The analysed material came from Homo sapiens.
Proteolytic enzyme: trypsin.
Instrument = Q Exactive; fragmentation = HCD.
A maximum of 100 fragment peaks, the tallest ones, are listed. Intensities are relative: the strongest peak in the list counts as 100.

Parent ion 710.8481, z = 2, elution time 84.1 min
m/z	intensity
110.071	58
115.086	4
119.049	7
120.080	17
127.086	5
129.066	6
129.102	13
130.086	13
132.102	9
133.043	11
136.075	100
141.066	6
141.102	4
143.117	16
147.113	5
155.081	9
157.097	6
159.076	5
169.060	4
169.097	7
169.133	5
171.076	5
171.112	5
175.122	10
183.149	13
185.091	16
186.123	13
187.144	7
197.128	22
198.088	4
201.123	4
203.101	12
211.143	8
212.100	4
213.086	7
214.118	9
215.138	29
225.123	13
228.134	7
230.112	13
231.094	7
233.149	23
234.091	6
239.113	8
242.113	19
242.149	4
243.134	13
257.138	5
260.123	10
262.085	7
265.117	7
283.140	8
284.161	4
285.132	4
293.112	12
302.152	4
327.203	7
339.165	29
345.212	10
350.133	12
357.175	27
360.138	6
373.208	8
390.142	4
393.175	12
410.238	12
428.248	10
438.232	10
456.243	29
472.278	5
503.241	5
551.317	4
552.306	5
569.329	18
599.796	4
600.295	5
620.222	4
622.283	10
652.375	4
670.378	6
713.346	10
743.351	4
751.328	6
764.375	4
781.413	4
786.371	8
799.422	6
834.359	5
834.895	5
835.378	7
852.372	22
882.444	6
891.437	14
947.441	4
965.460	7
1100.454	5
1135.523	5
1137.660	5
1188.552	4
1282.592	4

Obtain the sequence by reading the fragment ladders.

Precursor neutral mass is 1419.682 Da (m/z 710.8481, charge state 2+).

Start at 19.018 (water plus a proton) and follow the y series from the C-terminus:
y1 132.102: +113.084 = L/I
y2 233.149: +101.047 = T
y3 393.175: +160.026 = C(+57.02)
y5 622.283: +229.108 = a gap that may be Q + T (this step gives no order)
y6 751.328: +129.045 = E
y7 852.372: +101.044 = T
y8 965.460: +113.088 = L/I
MH+ exceeds the last y ion by 455.23, corresponding to an open gap

Reading from the N-terminal end, the b series starts at a proton (1.007):
b2 243.134: +242.127 = a gap that may be E + L/I, or K + N (this step gives no order)
b3 357.175: +114.041 = N
b4 456.243: +99.068 = V
b5 569.329: +113.086 = L/I
b6 670.378: +101.049 = T
b7 799.422: +129.044 = E
b(n) 1188.552: +389.130 = an open gap
From the last b ion to the whole peptide (MH+ - H2O): 214.13 = a gap that may be L/I + T (this step gives no order)

These steps get as far as [gap 242.127]NVLTE[gap 229.108]C[+57.0215]TL, leaving the gaps open. L stands for leucine or isoleucine, which have the same mass.

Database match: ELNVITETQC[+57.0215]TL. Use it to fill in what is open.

242.127 Da is EL, whose residues add up to 242.127.
229.108 Da is TQ, whose residues add up to 229.106.
Whole peptide: calculated 1419.692 Da, measured 1419.682.

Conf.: 0.99
Fragment assignments:
- y1, 132.10
- y2, 233.15
- y3, 393.18
- y5, 622.28
- y6, 751.33
- y7, 852.37
- y8, 965.46
- b2, 243.13
- b3, 357.18
- b4, 456.24
- b5, 569.33
- b6, 670.38
- b7, 799.42
- b10, 1188.55
- y7-18, 834.36
- y8-18, 947.44
- b2-18, 225.12
- b3-18, 339.17
- b4-18, 438.23
- b5-18, 551.32
- b5-17, 552.31
- b7-18, 781.41
- b8-18, 882.44
- a2, 215.14
- a4, 428.25
- int(LNV), 327.20
- int(TQC[+57.0215]), 390.14
- immonium C(cam), 133.04